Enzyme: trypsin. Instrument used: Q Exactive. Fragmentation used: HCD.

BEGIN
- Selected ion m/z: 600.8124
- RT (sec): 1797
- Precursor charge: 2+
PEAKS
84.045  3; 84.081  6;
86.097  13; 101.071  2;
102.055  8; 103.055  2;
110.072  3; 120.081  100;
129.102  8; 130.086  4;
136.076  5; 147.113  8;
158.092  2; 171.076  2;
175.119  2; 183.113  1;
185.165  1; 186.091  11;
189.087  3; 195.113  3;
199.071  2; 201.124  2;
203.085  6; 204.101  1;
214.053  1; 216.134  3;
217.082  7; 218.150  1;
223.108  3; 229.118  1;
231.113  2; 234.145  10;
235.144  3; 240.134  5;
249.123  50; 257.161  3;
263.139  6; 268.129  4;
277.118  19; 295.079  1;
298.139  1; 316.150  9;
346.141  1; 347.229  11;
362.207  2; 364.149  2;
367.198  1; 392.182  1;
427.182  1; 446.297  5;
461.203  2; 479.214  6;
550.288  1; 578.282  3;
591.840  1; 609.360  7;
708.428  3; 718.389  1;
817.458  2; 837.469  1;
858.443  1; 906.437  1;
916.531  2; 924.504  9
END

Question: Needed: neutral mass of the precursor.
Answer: Neutral mass: 1199.610 Da; formula: (m/z − 1.00728) × 2.

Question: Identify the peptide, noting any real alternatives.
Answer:
* FESEVYVLSK [very strong]

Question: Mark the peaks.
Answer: 84.045 Imm-E-18, 84.081 Imm-K-17, 86.097 Imm-L/I, 102.055 Imm-E, 120.081 Imm-F, 129.102 y1-18, 130.086 y1-17, 136.076 Imm-Y, 147.113 y1, 183.113 int(LS-18), 189.087 int(ES-28), 199.071 int(ES-18), 201.124 int(LS), 216.134 y2-18, 217.082 int(ES), 229.118 int(EV), 234.145 y2, 235.144 int(VY-28), 249.123 a2, 263.139 int(VY), 277.118 b2, 298.139 int(SEV-18), 316.150 int(SEV), 346.141 b3-18, 347.229 y3, 362.207 int(VYV), 364.149 b3, 392.182 int(EVY), 446.297 y4, 479.214 int(SEVY), 609.360 y5, 708.428 y6, 837.469 y7, 924.504 y8

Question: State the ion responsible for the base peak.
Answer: For m/z 120.081, the assignment is Imm-F: the immonium ion of phenylalanine.